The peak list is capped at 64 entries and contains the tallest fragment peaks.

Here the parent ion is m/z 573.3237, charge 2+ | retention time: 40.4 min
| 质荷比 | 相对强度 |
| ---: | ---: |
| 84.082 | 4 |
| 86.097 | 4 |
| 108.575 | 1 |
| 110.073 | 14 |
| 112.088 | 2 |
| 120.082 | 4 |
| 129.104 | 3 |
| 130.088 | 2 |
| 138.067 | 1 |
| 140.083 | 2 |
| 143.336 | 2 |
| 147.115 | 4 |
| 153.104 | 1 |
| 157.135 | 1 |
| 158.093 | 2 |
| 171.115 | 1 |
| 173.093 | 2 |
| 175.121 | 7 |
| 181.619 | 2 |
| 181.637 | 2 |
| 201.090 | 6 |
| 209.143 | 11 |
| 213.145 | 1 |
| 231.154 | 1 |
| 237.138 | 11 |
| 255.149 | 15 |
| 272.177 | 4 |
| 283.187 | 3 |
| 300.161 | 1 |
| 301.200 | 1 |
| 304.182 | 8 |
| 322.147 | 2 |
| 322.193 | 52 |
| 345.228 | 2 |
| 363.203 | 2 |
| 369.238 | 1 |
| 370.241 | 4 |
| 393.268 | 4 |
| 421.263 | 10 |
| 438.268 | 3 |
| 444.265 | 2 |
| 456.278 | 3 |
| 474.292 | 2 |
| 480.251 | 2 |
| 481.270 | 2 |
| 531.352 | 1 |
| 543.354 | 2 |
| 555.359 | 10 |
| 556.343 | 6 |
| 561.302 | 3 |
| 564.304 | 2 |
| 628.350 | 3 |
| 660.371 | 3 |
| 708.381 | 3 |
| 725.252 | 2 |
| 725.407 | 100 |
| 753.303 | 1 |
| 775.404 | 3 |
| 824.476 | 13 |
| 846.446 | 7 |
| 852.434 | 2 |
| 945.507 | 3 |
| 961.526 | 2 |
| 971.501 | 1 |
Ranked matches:
- AIHVPGPEVAR (0.99)
PTMs: none
Share of listed intensity explained: 68%
Observed mass: 1144.633 Da
Peptide ends: one end was not made by the enzyme
Order taken from the database: A1-I2, G6-E8, V9-A10
Peak identities: 175.121 -> y1, 345.228 -> y3, 628.350 -> y6, 725.407 -> y7, 363.203 -> y7^2, 824.476 -> y8, 961.526 -> y9, 481.270 -> y9^2, 322.193 -> b3, 421.263 -> b4, 158.093 -> y1-NH3, 708.381 -> y7-NH3, 304.182 -> b3-H2O, 157.135 -> a2, 393.268 -> a4, 171.115 -> internal-VA, 209.143 -> internal-HV-CO, 237.138 -> internal-HV, 300.161 -> internal-EVA, 480.251 -> internal-PGPEV, 86.097 -> L/I immonium, 110.073 -> H immonium, 112.088 -> R-NH3 immonium

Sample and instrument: Organism(s): Arabidopsis thaliana. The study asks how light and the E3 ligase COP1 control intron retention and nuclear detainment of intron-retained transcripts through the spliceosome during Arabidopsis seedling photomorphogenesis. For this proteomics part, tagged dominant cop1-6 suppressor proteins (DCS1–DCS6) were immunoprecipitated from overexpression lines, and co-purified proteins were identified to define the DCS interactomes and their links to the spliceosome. Conditions of this sample: genotype: DCS2 overexpression (YFP tag); treatment: immunoprecipitation bait DCS2 (YFP tag). Digestion protease: trypsin. Instrument: Orbitrap Fusion (fragmentation by HCD).